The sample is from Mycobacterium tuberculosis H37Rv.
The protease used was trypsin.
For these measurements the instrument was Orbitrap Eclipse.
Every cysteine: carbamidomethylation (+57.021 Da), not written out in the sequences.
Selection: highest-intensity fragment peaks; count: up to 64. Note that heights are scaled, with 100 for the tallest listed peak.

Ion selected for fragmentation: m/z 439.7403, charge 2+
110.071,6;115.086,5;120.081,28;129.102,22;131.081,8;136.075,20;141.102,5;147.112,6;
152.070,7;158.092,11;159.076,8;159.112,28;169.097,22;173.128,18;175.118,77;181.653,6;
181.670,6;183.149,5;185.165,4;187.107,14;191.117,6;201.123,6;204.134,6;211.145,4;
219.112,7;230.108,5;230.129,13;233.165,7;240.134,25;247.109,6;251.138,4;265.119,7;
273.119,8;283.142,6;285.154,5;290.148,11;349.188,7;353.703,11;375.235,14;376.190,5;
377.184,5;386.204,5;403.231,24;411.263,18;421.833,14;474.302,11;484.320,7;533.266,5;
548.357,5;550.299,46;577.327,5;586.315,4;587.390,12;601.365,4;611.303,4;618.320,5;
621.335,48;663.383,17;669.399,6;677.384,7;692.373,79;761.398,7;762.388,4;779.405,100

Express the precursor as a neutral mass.
Applying (m/z − 1.00728) × 2 yields 877.466 Da.

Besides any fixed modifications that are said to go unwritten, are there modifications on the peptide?
Negative.

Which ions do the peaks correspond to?
175.118: y1, 290.148: y2, 403.231: y3, 550.299: y4, 621.335: y5, 692.373: y6, 779.405: y7, 187.107: b2, 158.092: y1-NH3, 273.119: y2-NH3, 386.204: y3-NH3, 761.398: y7-H2O, 169.097: b2-H2O, 240.134: b3-H2O, 159.112: a2, 131.081: SA-CO internal, 159.076: SA internal, 191.117: AF-CO internal, 219.112: AF internal, 377.184: SAAF internal, 120.081: immonium F

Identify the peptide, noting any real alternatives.
VSAAFIDR (99%)

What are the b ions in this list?
b2.

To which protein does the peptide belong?
Conserved 13E12 repeat family protein (Rv0515, O33360), residues 24 to 31; it is shared, with other genes numbering 1.

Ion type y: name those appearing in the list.
y1, y2, y3, y4, y5, y6 and y7.